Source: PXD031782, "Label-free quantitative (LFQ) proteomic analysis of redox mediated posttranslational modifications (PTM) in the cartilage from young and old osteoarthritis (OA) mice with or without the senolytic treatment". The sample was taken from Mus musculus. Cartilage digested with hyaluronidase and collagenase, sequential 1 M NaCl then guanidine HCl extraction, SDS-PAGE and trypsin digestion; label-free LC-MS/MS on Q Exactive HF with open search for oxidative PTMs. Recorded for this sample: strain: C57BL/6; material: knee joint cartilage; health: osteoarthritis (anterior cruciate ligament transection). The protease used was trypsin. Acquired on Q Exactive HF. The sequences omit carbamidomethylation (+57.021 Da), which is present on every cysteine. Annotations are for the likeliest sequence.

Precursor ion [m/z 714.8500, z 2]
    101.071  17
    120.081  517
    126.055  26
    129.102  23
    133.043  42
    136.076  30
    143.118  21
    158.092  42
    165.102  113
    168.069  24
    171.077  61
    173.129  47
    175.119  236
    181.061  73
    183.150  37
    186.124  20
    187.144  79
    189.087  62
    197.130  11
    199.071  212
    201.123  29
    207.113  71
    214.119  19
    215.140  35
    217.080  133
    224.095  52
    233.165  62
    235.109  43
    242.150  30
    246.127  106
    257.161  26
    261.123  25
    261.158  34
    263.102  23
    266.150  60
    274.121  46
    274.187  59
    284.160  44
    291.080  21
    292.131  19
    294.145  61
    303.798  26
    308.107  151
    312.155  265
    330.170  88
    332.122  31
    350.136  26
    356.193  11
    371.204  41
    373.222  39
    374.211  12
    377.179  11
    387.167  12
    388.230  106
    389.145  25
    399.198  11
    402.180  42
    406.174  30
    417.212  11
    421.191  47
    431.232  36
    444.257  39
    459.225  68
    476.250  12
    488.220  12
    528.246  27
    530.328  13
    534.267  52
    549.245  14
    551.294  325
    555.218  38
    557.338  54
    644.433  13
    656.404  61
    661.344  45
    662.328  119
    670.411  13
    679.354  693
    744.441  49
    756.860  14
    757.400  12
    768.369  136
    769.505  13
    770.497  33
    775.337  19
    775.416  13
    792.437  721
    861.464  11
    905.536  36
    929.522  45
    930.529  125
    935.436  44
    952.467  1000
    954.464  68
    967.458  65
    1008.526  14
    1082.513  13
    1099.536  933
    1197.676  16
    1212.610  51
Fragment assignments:
101.071	imm. Q
120.081	imm. F
133.043	imm. C(cam)
136.076	imm. Y
158.092	y1-NH3+
173.129	int SI-CO
175.119	y1+
186.124	int NV-CO
189.087	a2+
199.071	b2-H2O+
201.123	int SI
214.119	int NV
217.080	b2+
233.165	int IF-CO
242.150	int IQ
246.127	int CI-CO
257.161	y2-NH3+
261.158	int IF
274.121	int CI
274.187	y2+
292.131	int QY
308.107	int FC
312.155	b3-H2O+
371.204	y3-NH3+
388.230	y3+
402.180	int CIQ
406.174	int QYN
421.191	int IFC
459.225	b4-H2O+
534.267	y4-NH3+
549.245	int FCIQ
551.294	y4+
662.328	y5-NH3+
679.354	y5+
775.416	y6-NH3+
792.437	y6+
935.436	y7-NH3+
952.467	y7+
1082.513	y8-NH3+
1099.536	y8+
1212.610	y9+
ID: ESIFCIQYNVR
Confidence in the match: 99%
Mods: only the fixed ones | Elemental formula: C63H97N17O19S | Share of listed intensity explained: 75% | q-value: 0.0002 | Measured neutral mass: 1427.685 Da | Order not fixed by the main ion series: E1-S2